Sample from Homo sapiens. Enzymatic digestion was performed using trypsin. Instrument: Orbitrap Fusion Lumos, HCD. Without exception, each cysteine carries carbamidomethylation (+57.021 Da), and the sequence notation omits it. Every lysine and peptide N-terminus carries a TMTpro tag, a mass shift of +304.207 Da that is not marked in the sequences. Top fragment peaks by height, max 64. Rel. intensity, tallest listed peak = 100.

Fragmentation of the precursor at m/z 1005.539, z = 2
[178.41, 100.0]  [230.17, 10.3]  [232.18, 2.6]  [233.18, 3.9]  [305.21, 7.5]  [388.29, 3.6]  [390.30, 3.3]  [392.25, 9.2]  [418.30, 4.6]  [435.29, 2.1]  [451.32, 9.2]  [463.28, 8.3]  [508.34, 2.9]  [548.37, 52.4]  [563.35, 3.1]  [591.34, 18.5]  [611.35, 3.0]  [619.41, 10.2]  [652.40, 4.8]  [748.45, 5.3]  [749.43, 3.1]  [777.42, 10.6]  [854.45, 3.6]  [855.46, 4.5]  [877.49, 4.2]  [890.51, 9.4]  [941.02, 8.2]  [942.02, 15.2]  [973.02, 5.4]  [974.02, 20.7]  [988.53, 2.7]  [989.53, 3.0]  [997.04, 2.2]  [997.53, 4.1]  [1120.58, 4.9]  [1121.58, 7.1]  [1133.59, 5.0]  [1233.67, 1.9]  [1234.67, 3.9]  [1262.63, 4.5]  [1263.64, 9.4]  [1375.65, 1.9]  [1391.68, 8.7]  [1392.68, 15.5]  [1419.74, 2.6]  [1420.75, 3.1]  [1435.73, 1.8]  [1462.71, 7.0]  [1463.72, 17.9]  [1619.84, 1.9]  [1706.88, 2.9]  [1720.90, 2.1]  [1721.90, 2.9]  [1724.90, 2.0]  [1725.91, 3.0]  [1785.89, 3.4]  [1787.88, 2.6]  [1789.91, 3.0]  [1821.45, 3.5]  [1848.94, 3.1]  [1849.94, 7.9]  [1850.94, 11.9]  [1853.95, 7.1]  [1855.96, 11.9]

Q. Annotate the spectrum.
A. 451.32 y1, 548.37 y2, 619.41 y3, 748.45 y4, 877.49 y5, 1120.58 y7, 1233.67 y8, 1419.74 y9, 392.25 b1, 463.28 b2, 591.34 b3, 777.42 b4, 890.51 b5, 1133.59 b7, 1262.63 b8, 1391.68 b9, 1462.71 b10, 988.53 y6-NH3, 435.29 a2, 563.35 a3, 749.43 a4, 305.21 tag ion, 989.53 y6-NH3 iso1, 1420.75 y9 iso1

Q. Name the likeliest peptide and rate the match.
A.
#1 SAQWLDQEEAPK (0.99)